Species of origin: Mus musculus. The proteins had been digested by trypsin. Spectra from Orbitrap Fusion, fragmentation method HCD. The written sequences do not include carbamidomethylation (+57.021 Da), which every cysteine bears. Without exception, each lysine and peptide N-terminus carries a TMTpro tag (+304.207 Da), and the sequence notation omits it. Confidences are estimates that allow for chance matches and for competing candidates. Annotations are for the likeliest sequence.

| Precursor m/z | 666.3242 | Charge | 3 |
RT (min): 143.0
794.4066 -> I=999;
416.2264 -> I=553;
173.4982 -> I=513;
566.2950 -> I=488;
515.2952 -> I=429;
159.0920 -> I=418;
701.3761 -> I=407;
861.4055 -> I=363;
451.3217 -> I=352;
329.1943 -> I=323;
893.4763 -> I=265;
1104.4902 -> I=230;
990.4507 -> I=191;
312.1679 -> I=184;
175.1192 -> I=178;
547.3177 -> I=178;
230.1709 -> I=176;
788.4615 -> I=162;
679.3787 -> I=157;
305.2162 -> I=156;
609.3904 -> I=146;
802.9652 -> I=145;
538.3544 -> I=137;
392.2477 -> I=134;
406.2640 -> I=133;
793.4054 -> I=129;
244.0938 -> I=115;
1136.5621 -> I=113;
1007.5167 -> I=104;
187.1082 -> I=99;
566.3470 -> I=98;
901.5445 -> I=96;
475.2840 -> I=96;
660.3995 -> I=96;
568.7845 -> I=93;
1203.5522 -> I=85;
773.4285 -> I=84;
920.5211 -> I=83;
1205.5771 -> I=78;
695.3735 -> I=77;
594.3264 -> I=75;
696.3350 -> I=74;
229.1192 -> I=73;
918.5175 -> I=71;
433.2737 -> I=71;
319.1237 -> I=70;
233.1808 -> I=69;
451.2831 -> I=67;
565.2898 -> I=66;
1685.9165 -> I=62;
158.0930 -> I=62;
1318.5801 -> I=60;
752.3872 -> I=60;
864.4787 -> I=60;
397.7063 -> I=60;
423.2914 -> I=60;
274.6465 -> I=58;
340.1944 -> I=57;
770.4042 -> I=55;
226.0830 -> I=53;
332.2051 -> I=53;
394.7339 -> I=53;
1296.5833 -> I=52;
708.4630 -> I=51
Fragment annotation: 175.1192 is y1, 329.1943 is y3, 416.2264 is y4, 515.2952 is y5, 701.3761 is y6, 861.4055 is y7, 990.4507 is y8, 1104.4902 is y9, 1203.5522 is y10, 1318.5801 is y11, 406.2640 is b1, 566.2950 is b2, 679.3787 is b3, 794.4066 is b4, 893.4763 is b5, 1007.5167 is b6, 1136.5621 is b7, 1296.5833 is b8, 158.0930 is y1-NH3, 312.1679 is y3-NH3, 187.1082 is VS internal, 226.0830 is NE-H2O internal, 229.1192 is ID internal, 244.0938 is NE internal, 159.0920 is Imm-W, 305.2162 is whole tag
Proposed peptide: TCIDVNECWVSPGR
P(correct): 0.99
Mods: only the fixed ones
Formula: C78[13C]7H134N22[15N]2O27S2
Precursor mass error: +2.0 ppm
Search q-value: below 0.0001
Protein match: Fibulin-2 (Fbln2, P37889)
Residues: 935-948
Organism: Mus musculus
Measured neutral mass: 1995.951 Da